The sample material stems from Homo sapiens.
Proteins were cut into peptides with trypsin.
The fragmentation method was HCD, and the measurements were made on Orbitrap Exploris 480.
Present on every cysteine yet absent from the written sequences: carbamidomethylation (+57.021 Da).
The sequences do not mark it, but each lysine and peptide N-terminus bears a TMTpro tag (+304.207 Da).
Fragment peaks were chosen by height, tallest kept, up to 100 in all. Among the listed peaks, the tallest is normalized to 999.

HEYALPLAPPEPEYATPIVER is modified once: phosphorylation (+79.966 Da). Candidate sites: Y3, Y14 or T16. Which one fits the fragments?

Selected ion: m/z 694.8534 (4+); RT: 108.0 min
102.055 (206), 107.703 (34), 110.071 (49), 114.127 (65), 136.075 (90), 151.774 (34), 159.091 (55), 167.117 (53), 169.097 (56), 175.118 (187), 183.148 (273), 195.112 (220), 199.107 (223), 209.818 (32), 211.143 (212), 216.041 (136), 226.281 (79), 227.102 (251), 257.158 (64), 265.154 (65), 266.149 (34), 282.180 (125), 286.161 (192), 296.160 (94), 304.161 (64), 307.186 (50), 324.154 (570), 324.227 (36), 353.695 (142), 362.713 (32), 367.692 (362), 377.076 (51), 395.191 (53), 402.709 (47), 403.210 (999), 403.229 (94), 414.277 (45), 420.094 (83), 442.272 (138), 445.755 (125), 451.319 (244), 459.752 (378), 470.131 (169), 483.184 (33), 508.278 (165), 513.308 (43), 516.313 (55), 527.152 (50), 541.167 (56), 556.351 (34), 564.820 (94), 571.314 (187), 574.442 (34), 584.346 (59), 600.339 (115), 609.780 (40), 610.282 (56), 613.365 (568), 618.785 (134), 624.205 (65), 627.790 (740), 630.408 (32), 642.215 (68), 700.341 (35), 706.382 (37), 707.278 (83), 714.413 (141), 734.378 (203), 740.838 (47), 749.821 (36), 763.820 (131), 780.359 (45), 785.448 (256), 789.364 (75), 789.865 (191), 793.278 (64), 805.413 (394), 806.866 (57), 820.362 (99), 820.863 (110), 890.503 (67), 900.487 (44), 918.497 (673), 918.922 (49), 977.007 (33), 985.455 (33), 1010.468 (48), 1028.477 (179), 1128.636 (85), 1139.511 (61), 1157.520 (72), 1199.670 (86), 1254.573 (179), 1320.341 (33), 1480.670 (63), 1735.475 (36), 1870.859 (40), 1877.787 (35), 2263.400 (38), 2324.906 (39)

The peptide is HEYALPLAPPEPEY(ph)ATPIVER, with the modification on Y14. ion(s): y6 at 714.413 and y7 at 785.448 | fits: Y14 | does not fit: T16. Evidence: b4++ at 403.210, y10++ at 627.790 and b5 at 918.497. Fits Y14. Does not fit Y3.

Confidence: secure, 99%
Interpreted peaks:
E immonium	102.055
H immonium	110.071
Y immonium	136.075
int PP-CO	167.117
int AP	169.097
y1	175.118
int LP-CO	183.148
int PP	195.112
int TP	199.107
int LP	211.143
Y(ph) immonium	216.041
int PE	227.102
int APP	266.149
int ALP	282.180
b2++	286.161
y2	304.161
y5++	307.186
int PPE	324.154
int LPL	324.227
b3++	367.692
int APPE	395.191
b4++	403.210
y3	403.229
a1	414.277
b1	442.272
b5++	459.752
int PEY(ph)	470.131
b6++	508.278
y4	516.313
int PEY(ph)A	541.167
b7++	564.820
b2	571.314
b8++	600.339
y5	613.365
y10-H2O++	618.785
y10++	627.790
int PEY(ph)AT	642.215
a3	706.382
y6	714.413
b3	734.378
y12++	740.838
y13-H2O++	780.359
y7	785.448
y13++	789.364
int PPEPEY(ph)	793.278
b4	805.413
a5	890.503
b5-H2O	900.487
b5	918.497
y8-H2O	1010.468
y8	1028.477
b7	1128.636
y9-H2O	1139.511
y9	1157.520
b8	1199.670
y10	1254.573
y12	1480.670